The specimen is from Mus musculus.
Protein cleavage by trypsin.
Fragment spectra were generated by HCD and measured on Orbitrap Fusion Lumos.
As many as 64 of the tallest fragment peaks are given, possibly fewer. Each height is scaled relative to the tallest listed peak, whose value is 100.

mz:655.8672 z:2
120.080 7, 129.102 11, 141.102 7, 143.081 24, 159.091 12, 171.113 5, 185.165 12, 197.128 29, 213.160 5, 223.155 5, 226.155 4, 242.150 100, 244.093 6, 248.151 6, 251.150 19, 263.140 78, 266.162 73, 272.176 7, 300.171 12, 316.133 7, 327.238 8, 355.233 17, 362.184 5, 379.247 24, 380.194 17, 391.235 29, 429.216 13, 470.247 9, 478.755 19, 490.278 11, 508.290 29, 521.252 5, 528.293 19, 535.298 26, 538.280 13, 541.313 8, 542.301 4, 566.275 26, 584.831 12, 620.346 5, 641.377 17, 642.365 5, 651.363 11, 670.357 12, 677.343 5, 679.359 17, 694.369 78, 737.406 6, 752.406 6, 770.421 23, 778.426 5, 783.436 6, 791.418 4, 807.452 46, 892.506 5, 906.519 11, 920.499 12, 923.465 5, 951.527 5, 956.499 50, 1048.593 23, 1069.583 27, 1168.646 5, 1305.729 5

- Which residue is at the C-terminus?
  F = phenylalanine.

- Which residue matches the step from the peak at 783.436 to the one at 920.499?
  The spacing comes out at 137.063. That corresponds to histidine (H), residue mass 137.059.

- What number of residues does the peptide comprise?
  A total of 11 residues.

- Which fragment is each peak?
  m/z 263.140: y2 +PF
m/z 391.235: y3 +K
m/z 528.293: y4 +H
m/z 641.377: y5 +L
m/z 770.421: y6 +E
m/z 956.499: y7 +W
m/z 478.755: y7^2
m/z 1069.583: y8 +L
m/z 535.298: y8^2
m/z 1168.646: y9 +V
m/z 584.831: y9^2
m/z 620.346: y10^2 +A
m/z 143.081: b2 +AA
m/z 242.150: b3 +V
m/z 355.233: b4 +L
m/z 541.313: b5 +W
m/z 670.357: b6 +E
m/z 783.436: b7 +L
m/z 920.499: b8 +H
m/z 1048.593: b9 +K
m/z 752.406: y6-H2O
m/z 327.238: a4
m/z 642.365: a6
m/z 892.506: a8
m/z 171.113: internal-AV
m/z 185.165: internal-VL-CO
m/z 213.160: internal-VL
m/z 223.155: internal-LH-CO
m/z 226.155: internal-KP
m/z 251.150: internal-LH
m/z 266.162: internal-HK
m/z 272.176: internal-LW-CO
m/z 300.171: internal-LW
m/z 362.184: internal-ELH-H2O
m/z 379.247: internal-LHK
m/z 380.194: internal-ELH
m/z 429.216: internal-LWE
m/z 508.290: internal-ELHK
m/z 542.301: internal-LWEL
m/z 566.275: internal-WELH
m/z 120.080: imm. F
m/z 159.091: imm. W

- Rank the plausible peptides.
  AAVLWELHKPF
ID confidence: 0.99

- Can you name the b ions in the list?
  b2, b3, b4, b5, b6, b7, b8 and b9.

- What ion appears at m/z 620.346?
  The m/z 620.346 peak is y10^2, meaning the last 10 residues (AVLWELHKPF), charge 2+.

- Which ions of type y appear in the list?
  y2, y3, y4, y5, y6, y7, y8, y9 and y10.

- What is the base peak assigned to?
  The ion b3 gives the peak at m/z 242.150; it corresponds to the first 3 residues (AAV), charge 1+.